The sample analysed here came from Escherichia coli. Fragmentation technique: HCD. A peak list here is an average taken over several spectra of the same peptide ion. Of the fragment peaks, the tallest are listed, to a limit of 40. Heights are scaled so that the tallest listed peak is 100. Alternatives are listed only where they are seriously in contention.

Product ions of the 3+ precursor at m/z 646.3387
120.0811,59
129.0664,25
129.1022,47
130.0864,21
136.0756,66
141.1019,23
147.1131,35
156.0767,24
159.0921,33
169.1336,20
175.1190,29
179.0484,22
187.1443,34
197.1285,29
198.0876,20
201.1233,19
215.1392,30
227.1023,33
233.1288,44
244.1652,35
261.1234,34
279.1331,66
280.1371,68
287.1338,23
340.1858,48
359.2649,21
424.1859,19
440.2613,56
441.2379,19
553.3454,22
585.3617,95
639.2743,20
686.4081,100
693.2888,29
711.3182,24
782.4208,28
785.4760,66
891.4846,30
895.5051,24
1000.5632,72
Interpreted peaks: y6 (686.4081) | y5 (585.3617) | y9 (1000.5632) | imm Y (136.0756) | y7 (785.4760) | internal-PEL (340.1858) | y1-H2O (129.1022) | y1 (147.1131) | b2 (129.0664) | internal-TNA (287.1338) | y3 (359.2649) | y1-NH3 (130.0864) | internal-PYYTN (639.2743) | internal-PYY (424.1859) | internal-TPEL (441.2379)
Top hit: GAPYYTNAVSQVTPELVK
Confidence: fairly confident, 90%
Mods: none | Formula: C88H137N21O28 | Calculated mass: 1935.9942 Da | Bonds covered: 7 of 17 | Source protein: Outer membrane protein Slp (slp, P37194) | Residues: 171-188 | Order not shown by the fragments: G1-A2, P3-V9, S10-Q11, P14-E15, L16-V17